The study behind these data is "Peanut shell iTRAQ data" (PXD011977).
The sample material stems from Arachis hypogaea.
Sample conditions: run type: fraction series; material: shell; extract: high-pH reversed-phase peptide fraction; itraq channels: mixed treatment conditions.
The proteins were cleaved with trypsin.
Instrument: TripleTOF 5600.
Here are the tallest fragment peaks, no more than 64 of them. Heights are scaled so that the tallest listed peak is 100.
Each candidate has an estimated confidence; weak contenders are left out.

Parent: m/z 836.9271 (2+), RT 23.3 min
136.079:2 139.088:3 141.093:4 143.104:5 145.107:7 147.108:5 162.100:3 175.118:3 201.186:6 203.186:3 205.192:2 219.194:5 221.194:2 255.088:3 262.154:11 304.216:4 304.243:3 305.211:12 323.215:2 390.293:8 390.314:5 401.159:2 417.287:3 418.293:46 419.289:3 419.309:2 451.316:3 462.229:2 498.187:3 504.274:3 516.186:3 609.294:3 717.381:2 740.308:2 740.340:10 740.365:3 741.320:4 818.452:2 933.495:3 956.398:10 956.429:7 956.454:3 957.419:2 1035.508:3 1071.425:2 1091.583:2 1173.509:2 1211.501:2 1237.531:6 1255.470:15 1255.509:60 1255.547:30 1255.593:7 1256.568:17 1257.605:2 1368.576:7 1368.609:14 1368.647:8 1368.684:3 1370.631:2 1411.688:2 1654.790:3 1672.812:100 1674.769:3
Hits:
1. [iTRAQ8plex]-LPSDTDMFAESR 0.99
Mods: an iTRAQ 8-plex tag on the N-terminus
Theoretical neutral mass: 1671.8081 Da
Error: +18.9 ppm
Matched intensity: 53%
Backbone bonds with an ion: 9 of 11
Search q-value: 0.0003
Observed mass: 1671.840 Da
What each peak is: 1672.812: prec, 1255.509: y11, 418.293: b1, 305.211: intact tag, 262.154: y2, 740.340: y6, 956.429: y8, 1237.531: y11-H2O, 175.118: y1, 609.294: y5, 933.495: b6, 1071.425: y9, 462.229: y4, 818.452: b5, 1411.688: b10